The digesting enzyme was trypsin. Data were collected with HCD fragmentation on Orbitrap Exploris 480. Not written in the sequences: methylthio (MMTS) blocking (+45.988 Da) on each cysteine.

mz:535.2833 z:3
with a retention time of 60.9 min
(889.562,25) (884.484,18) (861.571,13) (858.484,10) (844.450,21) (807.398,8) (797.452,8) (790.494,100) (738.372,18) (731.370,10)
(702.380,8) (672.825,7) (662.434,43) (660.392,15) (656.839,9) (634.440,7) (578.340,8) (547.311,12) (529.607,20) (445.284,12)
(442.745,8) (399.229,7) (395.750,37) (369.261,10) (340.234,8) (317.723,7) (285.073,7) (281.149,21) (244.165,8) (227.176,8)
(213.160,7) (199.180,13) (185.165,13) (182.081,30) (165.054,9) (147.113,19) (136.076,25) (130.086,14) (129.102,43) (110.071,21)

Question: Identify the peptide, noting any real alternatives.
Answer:
1. KYEDAISHLTEGLK [confident, 99%]

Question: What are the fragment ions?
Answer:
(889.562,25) [?] (884.484,18) [y8] (861.571,13) [?] (858.484,10) [?] (844.450,21) [?] (807.398,8) [?] (797.452,8) [y7] (790.494,100) [?] (738.372,18) [y13 2+] (731.370,10) [?]
(702.380,8) [?] (672.825,7) [b12 2+] (662.434,43) [?] (660.392,15) [y6] (656.839,9) [y12 2+] (634.440,7) [?] (578.340,8) [?] (547.311,12) [y5] (529.607,20) [prec-NH3 3+] (445.284,12) [?]
(442.745,8) [y8 2+] (399.229,7) [y7 2+] (395.750,37) [?] (369.261,10) [?] (340.234,8) [?] (317.723,7) [?] (285.073,7) [?] (281.149,21) [?] (244.165,8) [?] (227.176,8) [?]
(213.160,7) [?] (199.180,13) [?] (185.165,13) [?] (182.081,30) [?] (165.054,9) [?] (147.113,19) [y1] (136.076,25) [immonium Y] (130.086,14) [y1-NH3] (129.102,43) [y1-H2O] (110.071,21) [immonium H]

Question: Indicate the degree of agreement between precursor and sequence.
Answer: Taking 535.2824 as the calculated m/z, the error equals +1.7 ppm.

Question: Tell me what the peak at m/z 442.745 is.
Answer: The peak at m/z 442.745 is y8 2+: the last 8 residues (SHLTEGLK), charge 2+.

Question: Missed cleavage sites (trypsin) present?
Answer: Missed cleavages: 1; C-terminal to K1.

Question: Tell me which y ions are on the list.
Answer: y1, y5, y6, y7, y8, y12 and y13.